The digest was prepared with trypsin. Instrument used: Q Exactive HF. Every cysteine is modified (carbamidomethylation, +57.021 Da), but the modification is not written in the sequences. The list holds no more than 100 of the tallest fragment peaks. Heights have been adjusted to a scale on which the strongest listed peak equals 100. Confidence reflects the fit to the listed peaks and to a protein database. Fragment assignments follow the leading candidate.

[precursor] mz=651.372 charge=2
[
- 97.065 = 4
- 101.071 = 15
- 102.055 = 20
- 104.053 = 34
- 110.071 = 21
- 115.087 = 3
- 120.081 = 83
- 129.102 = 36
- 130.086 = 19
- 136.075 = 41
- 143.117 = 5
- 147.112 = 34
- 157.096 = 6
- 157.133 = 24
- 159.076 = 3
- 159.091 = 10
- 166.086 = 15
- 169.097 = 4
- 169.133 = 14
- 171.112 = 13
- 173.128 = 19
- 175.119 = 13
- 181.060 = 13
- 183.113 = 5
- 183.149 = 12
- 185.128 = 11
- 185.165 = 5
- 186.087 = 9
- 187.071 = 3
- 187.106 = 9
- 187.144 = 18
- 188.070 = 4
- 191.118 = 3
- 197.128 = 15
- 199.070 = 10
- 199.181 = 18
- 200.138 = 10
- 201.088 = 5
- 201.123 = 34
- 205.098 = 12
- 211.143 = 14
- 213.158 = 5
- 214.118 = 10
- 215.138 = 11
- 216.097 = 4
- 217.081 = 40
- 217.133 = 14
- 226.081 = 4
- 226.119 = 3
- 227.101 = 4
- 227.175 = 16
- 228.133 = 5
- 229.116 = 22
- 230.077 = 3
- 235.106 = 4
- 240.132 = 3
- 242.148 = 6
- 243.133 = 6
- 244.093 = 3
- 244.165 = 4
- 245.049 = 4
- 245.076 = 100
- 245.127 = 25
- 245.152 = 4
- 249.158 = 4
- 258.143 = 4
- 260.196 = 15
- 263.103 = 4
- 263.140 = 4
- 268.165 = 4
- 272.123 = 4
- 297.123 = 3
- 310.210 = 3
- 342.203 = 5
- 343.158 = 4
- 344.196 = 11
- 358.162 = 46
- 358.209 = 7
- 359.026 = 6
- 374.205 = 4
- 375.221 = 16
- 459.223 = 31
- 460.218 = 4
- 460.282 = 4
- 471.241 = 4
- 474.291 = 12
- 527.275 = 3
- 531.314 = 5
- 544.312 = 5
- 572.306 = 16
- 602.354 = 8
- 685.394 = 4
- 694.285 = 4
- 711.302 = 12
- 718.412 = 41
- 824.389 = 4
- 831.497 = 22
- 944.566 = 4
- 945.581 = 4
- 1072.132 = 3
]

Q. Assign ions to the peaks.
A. 102.055 imm(E), 120.081 imm(F), 129.102 y1-H2O, 130.086 y1-NH3, 147.112 y1, 217.081 a2, 245.076 b2, 260.196 y2, 344.196 internal PFV, 358.162 b3, 358.209 internal LPF, 375.221 y3, 459.223 internal PFVD, 471.241 b4, 474.291 y4, 572.306 internal PFVDL, 718.412 y6, 831.497 y7

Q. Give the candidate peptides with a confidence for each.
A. DELILPFVDLK
Probability correct: 99%

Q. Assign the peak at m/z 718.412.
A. m/z 718.412 = y6; the last 6 residues (PFVDLK), charge 1+.

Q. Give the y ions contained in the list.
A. y1, y2, y3, y4, y6 and y7.

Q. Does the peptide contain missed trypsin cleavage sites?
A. Zero missed sites.